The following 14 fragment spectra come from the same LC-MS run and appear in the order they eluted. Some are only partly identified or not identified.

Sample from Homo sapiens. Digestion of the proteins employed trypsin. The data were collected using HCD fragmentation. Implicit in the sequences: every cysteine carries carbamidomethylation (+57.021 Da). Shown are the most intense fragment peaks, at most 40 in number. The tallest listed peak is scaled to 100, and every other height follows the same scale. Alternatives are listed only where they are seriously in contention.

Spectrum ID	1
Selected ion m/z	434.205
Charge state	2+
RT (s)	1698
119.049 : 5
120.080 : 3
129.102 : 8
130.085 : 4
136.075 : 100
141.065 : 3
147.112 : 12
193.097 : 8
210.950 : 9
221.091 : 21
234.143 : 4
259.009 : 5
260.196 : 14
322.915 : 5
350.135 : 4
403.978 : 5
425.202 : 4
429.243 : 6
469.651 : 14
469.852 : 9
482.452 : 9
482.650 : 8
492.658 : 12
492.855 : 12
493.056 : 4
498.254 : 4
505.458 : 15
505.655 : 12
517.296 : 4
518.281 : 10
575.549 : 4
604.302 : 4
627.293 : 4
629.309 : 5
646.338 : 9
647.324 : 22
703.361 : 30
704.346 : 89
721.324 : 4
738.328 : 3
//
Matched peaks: 147.112 y1 | 260.196 y2 | 518.281 y4 | 647.324 y5 | 704.346 y6 | 221.091 b2 | 350.135 b3 | 129.102 y1-H2O | 130.085 y1-NH3 | 629.309 y5-H2O | 193.097 a2 | 425.202 parent-H2O²⁺ | 136.075 immonium Y
Best hit: YGEEQ[Deamidated]LK (prob. 0.99)
Modified residues: deamidation on Q5
Share of listed intensity explained: 59%
Backbone bonds with an ion: 5 of 6

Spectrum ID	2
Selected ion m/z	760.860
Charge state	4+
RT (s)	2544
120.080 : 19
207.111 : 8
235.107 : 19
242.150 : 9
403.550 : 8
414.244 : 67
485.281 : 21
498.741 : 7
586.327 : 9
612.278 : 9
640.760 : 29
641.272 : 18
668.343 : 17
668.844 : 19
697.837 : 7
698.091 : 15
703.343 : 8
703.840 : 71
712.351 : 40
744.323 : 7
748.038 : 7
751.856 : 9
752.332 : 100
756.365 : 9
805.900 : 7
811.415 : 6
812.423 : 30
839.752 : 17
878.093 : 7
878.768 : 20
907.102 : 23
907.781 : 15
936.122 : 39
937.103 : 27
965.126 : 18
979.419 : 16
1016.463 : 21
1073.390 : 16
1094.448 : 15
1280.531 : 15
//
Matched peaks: 414.244 y4 | 839.752 y21³⁺ | 878.093 y22³⁺ | 907.102 y23³⁺ | 936.122 y24³⁺ | 965.126 y25³⁺ | 235.107 b2 | 207.111 a2 | 756.365 parent-H2O⁴⁺ | 120.080 immonium F
Best hit: FSSSDSDFDDEEPRKFYVHIKPAPAR (prob. 0.60)

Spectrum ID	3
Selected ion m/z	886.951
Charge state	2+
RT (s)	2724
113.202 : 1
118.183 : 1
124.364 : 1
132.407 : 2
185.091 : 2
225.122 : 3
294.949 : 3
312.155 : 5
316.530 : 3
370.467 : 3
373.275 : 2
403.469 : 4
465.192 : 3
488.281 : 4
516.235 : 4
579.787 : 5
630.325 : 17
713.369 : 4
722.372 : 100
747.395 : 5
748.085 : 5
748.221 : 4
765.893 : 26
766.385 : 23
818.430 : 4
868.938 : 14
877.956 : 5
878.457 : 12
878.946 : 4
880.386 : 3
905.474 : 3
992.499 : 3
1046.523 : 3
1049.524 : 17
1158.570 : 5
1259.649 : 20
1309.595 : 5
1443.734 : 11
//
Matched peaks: 488.281 y4 | 747.395 y7 | 818.430 y8 | 905.474 y9 | 992.499 y10 | 1049.524 y11 | 1259.649 y13 | 630.325 y13²⁺ | 1443.734 y15 | 722.372 y15²⁺ | 765.893 y16²⁺ | 713.369 y15-H2O²⁺ | 225.122 b2-H2O | 312.155 b3-H2O | 877.956 parent-H2O²⁺ | 878.457 parent-NH3²⁺ | 185.091 internal SP
Best hit: [Acetyl]-SLSPSPLGSSAASTALER (prob. 0.99)
Modified residues: acetylation on the N-terminus
Share of listed intensity explained: 71%
Backbone bonds with an ion: 9 of 17

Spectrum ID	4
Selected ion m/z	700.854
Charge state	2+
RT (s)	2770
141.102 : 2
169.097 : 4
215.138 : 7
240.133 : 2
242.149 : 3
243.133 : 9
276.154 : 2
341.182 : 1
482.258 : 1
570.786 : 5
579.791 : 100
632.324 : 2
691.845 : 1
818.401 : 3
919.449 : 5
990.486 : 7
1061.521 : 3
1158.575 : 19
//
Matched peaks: 276.154 y2 | 632.324 y5 | 818.401 y6 | 919.449 y7 | 990.486 y8 | 1061.521 y9 | 1158.575 y10 | 579.791 y10²⁺ | 243.133 b2 | 482.258 b5 | 570.786 y10-H2O²⁺ | 215.138 a2 | 691.845 parent-H2O²⁺ | 141.102 internal PA-CO | 169.097 internal PA | 240.133 internal PAA | 341.182 internal PAAT
Best hit: LQ[Deamidated]PAATWNLEEK (prob. 0.99)
Modified residues: deamidation on Q2
Share of listed intensity explained: 98%
Backbone bonds with an ion: 7 of 11

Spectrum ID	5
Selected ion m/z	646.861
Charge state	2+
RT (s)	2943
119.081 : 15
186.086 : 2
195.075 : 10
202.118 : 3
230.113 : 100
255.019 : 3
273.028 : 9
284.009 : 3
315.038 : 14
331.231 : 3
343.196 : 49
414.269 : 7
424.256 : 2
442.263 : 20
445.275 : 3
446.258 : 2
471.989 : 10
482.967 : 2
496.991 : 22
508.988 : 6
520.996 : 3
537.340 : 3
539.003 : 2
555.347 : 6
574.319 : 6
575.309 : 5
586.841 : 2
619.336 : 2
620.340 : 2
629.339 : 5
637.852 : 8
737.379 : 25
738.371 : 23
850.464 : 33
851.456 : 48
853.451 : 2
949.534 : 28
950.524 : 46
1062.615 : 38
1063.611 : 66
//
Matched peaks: 331.231 y3 | 445.275 y4 | 574.319 y5 | 737.379 y6 | 850.464 y7 | 949.534 y8 | 1062.615 y9 | 230.113 b2 | 343.196 b3 | 442.263 b4 | 555.347 b5 | 424.256 b4-H2O | 537.340 b5-H2O | 202.118 a2 | 414.269 a4 | 637.852 parent-NH3²⁺ | 186.086 internal NA | 1063.611 y9 M+1
Best hit: TQLVLYENALK with an M+1 precursor (prob. 0.90)
Modified residues: none
Share of listed intensity explained: 63%
Backbone bonds with an ion: 7 of 10

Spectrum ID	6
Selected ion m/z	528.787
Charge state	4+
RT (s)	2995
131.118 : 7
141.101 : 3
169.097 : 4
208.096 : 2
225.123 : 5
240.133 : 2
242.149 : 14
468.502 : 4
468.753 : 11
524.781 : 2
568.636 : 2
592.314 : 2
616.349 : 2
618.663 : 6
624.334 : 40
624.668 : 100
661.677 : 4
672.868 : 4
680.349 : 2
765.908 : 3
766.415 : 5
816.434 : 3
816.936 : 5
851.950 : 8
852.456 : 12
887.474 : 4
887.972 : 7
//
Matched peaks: 672.868 y10²⁺ | 765.908 y11²⁺ | 816.434 y12²⁺ | 851.950 y13²⁺ | 887.474 y14²⁺ | 624.334 y15³⁺ | 468.502 y15⁴⁺ | 242.149 b2 | 225.123 b2-NH3 | 816.936 b14-H2O²⁺ | 240.133 internal PAA | 766.415 y11²⁺ M+1 | 852.456 y13²⁺ M+1 | 887.972 y14²⁺ M+1
Best hit: LQPAATWNLEEKRLTWR (prob. 0.90)
Modified residues: none
Share of listed intensity explained: 44%
Backbone bonds with an ion: 6 of 16

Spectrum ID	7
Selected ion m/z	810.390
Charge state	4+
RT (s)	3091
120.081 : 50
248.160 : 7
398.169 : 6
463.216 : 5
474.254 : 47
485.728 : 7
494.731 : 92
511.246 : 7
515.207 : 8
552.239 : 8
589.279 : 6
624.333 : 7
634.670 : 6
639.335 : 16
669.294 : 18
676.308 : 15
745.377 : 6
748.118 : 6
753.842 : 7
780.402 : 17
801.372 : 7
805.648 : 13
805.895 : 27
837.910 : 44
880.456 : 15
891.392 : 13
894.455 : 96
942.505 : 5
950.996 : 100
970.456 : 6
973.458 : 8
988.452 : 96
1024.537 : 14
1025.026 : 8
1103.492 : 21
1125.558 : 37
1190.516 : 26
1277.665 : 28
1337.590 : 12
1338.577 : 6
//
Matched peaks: 248.160 y2 | 474.254 y4 | 589.279 y5 | 676.308 y6 | 891.392 y8 | 988.452 y9 | 494.731 y9²⁺ | 1103.492 y10 | 552.239 y10²⁺ | 1190.516 y11 | 1337.590 y12 | 669.294 y12²⁺ | 1277.665 b11 | 639.335 b11²⁺ | 780.402 b14²⁺ | 837.910 b15²⁺ | 894.455 b16²⁺ | 950.996 b17²⁺ | 1024.537 b18²⁺ | 1125.558 b20²⁺ | 970.456 y9-H2O | 485.728 y9-H2O²⁺ | 805.648 parent-H2O⁴⁺ | 805.895 parent-NH3⁴⁺ | 398.169 internal PNAD | 463.216 internal LFSD | 511.246 internal PNADL | 515.207 internal PSQSD | 624.333 internal PNADLL | 120.081 immonium F
Best hit: LVHTTAIEHFQPNADLLFSDPSQSDPETK with an M+1 precursor (prob. 0.90)
Modified residues: none
Share of listed intensity explained: 92%
Backbone bonds with an ion: 13 of 28

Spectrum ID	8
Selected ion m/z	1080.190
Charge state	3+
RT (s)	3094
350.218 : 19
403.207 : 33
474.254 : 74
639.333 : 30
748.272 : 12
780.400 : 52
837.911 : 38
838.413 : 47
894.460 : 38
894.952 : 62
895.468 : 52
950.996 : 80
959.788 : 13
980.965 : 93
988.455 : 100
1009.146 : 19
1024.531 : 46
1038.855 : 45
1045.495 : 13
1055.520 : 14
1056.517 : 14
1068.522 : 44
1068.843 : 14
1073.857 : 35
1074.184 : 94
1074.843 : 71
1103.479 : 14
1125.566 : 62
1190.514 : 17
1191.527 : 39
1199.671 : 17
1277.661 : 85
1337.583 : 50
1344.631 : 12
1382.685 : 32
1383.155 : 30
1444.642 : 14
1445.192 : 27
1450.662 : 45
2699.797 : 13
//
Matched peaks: 474.254 y4 | 988.455 y9 | 1103.479 y10 | 1190.514 y11 | 1337.583 y12 | 1450.662 y13 | 980.965 y18²⁺ | 1009.146 y27³⁺ | 350.218 b3 | 1277.661 b11 | 639.333 b11²⁺ | 780.400 b14²⁺ | 837.911 b15²⁺ | 894.460 b16²⁺ | 950.996 b17²⁺ | 1024.531 b18²⁺ | 1125.566 b20²⁺ | 1073.857 parent-H2O³⁺ | 1074.184 parent-NH3³⁺ | 838.413 b15²⁺ M+1 | 1191.527 y11 M+1
Best hit: LVHTTAIEHFQPNADLLFSDPSQSDPETK with an M+1 precursor (prob. 0.90)
Modified residues: none
Share of listed intensity explained: 67%
Backbone bonds with an ion: 11 of 28

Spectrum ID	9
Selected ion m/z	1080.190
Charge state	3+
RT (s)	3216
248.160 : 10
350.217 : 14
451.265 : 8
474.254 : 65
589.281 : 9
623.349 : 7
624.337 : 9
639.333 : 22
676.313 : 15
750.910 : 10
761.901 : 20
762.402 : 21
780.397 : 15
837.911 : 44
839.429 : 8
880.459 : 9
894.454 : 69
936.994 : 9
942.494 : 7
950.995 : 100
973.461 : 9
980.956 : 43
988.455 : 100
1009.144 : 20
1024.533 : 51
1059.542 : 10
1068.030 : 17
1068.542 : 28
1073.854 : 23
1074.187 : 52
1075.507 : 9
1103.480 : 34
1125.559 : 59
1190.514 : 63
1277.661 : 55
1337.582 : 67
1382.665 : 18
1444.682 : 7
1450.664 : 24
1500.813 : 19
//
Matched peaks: 248.160 y2 | 474.254 y4 | 589.281 y5 | 676.313 y6 | 988.455 y9 | 1103.480 y10 | 1190.514 y11 | 1337.582 y12 | 1450.664 y13 | 980.956 y18²⁺ | 1444.682 y26²⁺ | 1009.144 y27³⁺ | 350.217 b3 | 451.265 b4 | 623.349 b6 | 1277.661 b11 | 639.333 b11²⁺ | 780.397 b14²⁺ | 837.911 b15²⁺ | 894.454 b16²⁺ | 950.995 b17²⁺ | 1024.533 b18²⁺ | 1125.559 b20²⁺ | 1382.665 b25²⁺ | 1059.542 b19-NH3²⁺ | 1073.854 parent-H2O³⁺ | 1074.187 parent-NH3³⁺ | 624.337 internal PNADLL
Best hit: LVHTTAIEHFQPNADLLFSDPSQSDPETK with an M+1 precursor (prob. 0.90)
Modified residues: none
Share of listed intensity explained: 86%
Backbone bonds with an ion: 16 of 28

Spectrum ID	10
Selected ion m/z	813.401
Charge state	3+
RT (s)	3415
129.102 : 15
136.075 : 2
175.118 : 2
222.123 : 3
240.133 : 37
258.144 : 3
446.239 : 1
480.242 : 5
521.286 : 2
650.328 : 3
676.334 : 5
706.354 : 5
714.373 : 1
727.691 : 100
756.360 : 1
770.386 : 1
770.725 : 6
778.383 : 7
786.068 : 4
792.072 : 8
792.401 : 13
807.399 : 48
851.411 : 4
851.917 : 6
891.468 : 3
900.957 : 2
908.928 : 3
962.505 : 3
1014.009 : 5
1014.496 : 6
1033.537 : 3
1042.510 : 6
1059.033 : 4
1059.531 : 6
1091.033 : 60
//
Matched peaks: 175.118 y1 | 521.286 y4 | 650.328 y5 | 778.383 y6 | 891.468 y7 | 446.239 y7²⁺ | 962.505 y8 | 1033.537 y9 | 851.411 y15²⁺ | 908.928 y16²⁺ | 1042.510 y19²⁺ | 1091.033 y20²⁺ | 727.691 y20³⁺ | 770.386 y21³⁺ | 258.144 b2 | 1059.033 y20-CH4SO²⁺ | 240.133 b2-H2O | 792.072 parent-CH4SO³⁺ | 807.399 parent-H2O³⁺ | 480.242 internal PGPLD | 136.075 immonium Y | 792.401 parent-CH4SO³⁺ M+1 | 851.917 y15²⁺ M+1 | 1059.531 y20-CH4SO²⁺ M+1
Best hit: EKPGPLDFEAYSAAALQEAM[Oxidation]KR (prob. 0.99)
Modified residues: oxidation on M20
Share of listed intensity explained: 86%
Backbone bonds with an ion: 12 of 21

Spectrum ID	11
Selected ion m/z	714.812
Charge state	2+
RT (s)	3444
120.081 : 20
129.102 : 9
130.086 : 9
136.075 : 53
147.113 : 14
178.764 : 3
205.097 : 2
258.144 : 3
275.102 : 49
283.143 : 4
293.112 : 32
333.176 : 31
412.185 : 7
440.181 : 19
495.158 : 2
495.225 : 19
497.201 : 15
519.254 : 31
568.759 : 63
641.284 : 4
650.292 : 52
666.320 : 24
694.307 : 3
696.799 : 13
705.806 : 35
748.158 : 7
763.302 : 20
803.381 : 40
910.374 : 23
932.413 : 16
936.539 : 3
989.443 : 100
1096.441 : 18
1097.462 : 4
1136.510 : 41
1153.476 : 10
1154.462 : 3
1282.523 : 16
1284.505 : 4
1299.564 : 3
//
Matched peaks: 147.113 y1 | 333.176 y3 | 519.254 y4 | 666.320 y5 | 803.381 y6 | 932.413 y7 | 989.443 y8 | 495.225 y8²⁺ | 1136.510 y9 | 568.759 y9²⁺ | 1299.564 y10 | 650.292 y10²⁺ | 293.112 b2 | 440.181 b3 | 497.201 b4 | 763.302 b6 | 910.374 b7 | 1096.441 b8 | 1153.476 b9 | 1282.523 b10 | 129.102 y1-H2O | 130.086 y1-NH3 | 258.144 y2-H2O | 641.284 y10-H2O²⁺ | 275.102 b2-H2O | 412.185 a3 | 705.806 parent-H2O²⁺ | 205.097 internal FG | 120.081 immonium F | 136.075 immonium Y
Best hit: [Acetyl]-SYFGEHFWGEK (prob. 0.99)
Modified residues: acetylation on the N-terminus
Share of listed intensity explained: 95%
Backbone bonds with an ion: 10 of 10

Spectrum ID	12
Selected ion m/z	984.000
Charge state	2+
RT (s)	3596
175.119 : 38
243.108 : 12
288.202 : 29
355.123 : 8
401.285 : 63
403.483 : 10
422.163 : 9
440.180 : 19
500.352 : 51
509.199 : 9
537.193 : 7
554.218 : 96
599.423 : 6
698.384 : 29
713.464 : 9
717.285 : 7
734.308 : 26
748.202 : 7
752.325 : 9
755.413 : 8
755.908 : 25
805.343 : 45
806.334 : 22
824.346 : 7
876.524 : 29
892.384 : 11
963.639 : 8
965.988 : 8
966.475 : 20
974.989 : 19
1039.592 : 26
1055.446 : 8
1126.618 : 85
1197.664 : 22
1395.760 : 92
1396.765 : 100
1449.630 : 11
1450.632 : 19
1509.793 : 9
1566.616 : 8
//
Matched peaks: 175.119 y1 | 288.202 y2 | 401.285 y3 | 500.352 y4 | 599.423 y5 | 713.464 y6 | 876.524 y7 | 1039.592 y8 | 1126.618 y9 | 1197.664 y10 | 1395.760 y12 | 698.384 y12²⁺ | 1509.793 y13 | 755.413 y13²⁺ | 440.180 b4-NH3 | 554.218 b5-NH3 | 752.325 b7-NH3 | 1449.630 b13-NH3 | 974.989 parent-NH3²⁺ | 243.108 internal QN | 755.908 y13²⁺ M+1 | 1396.765 y12 M+1 | 1450.632 b13-NH3 M+1
Best hit: QAEQNPTASYYNVVLLR with an M+1 precursor (prob. 0.85)
Modified residues: none
Share of listed intensity explained: 79%
Backbone bonds with an ion: 12 of 16

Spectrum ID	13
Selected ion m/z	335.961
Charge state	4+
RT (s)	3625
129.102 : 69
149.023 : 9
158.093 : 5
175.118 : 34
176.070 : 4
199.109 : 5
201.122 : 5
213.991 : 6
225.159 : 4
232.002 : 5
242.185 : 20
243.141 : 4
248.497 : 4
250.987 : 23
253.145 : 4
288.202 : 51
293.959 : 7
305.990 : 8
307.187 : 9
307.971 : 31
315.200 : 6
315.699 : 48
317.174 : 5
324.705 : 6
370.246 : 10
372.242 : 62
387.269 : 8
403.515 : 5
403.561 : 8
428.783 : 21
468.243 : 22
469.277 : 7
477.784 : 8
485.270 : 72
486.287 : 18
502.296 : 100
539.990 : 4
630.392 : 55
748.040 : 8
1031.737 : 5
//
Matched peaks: 175.118 y1 | 288.202 y2 | 387.269 y3 | 502.296 y4 | 630.392 y5 | 315.699 y5²⁺ | 372.242 y6²⁺ | 248.497 y6³⁺ | 428.783 y7²⁺ | 242.185 b2 | 370.246 b3 | 485.270 b4 | 243.141 b4²⁺ | 477.784 b8²⁺ | 158.093 y1-NH3 | 307.187 y5-NH3²⁺ | 225.159 b2-NH3 | 468.243 b4-NH3
Best hit: KLQDLIKDVLR (prob. 0.99)
Modified residues: none
Share of listed intensity explained: 68%
Backbone bonds with an ion: 9 of 10

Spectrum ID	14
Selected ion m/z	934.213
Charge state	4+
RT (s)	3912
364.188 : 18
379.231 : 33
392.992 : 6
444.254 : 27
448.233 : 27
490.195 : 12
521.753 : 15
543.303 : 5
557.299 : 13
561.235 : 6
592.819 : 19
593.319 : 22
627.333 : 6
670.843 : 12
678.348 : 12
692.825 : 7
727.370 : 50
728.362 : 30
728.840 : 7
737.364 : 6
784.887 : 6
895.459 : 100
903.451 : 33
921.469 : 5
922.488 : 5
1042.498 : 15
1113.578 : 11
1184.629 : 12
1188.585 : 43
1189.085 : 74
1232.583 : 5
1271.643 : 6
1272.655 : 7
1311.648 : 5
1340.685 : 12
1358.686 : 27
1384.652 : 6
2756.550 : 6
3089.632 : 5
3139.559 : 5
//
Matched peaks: 444.254 y4 | 727.370 y7 | 364.188 y7²⁺ | 895.459 y9 | 448.233 y9²⁺ | 1042.498 y10 | 521.753 y10²⁺ | 1384.652 y14 | 692.825 y14²⁺ | 784.887 y16²⁺ | 1188.585 y24²⁺ | 379.231 b4 | 678.348 b7 | 903.451 b9 | 1113.578 b11 | 1184.629 b12 | 1271.643 b13 | 1358.686 b14 | 1340.685 b14-H2O | 1189.085 y24²⁺ M+1 | 1272.655 b13 M+1
Best hit: APPLPDSPQPLASSPGPWGLEALAGGDLM[Oxidation]PAPADPTAR (prob. 0.90)
Modified residues: oxidation on M29
Share of listed intensity explained: 75%
Backbone bonds with an ion: 13 of 37